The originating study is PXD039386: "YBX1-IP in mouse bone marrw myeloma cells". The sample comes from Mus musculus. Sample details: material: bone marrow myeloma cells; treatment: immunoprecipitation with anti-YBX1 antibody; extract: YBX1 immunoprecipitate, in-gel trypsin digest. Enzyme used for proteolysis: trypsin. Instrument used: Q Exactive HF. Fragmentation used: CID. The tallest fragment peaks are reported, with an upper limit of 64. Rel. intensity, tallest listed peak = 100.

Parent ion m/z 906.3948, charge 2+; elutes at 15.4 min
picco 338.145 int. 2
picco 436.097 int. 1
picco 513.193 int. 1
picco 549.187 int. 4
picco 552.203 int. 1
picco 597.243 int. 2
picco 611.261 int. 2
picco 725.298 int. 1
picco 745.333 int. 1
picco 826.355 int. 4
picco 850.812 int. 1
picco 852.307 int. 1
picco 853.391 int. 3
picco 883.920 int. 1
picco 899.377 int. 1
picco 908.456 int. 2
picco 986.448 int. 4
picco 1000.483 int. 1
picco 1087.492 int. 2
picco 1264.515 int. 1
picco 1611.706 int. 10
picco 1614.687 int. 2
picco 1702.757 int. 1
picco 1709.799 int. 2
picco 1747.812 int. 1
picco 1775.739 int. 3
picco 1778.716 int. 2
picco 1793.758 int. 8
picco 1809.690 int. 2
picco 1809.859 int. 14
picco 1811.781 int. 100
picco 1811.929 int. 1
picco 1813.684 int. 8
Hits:
1. AEHC(pam)VNTPGSFQC(cam)YK (tentative)
Measured neutral mass: 1810.775 Da
Peaks accounted for: y(5) 745.33, y(8) +PGS 986.45, y(9) +T 1087.49, y(13) 1611.71, b(3) +AEH 338.15, b(5) +C(pam)V 611.26, b(6) +N 725.30, b(7) +T 826.36, prec 1811.78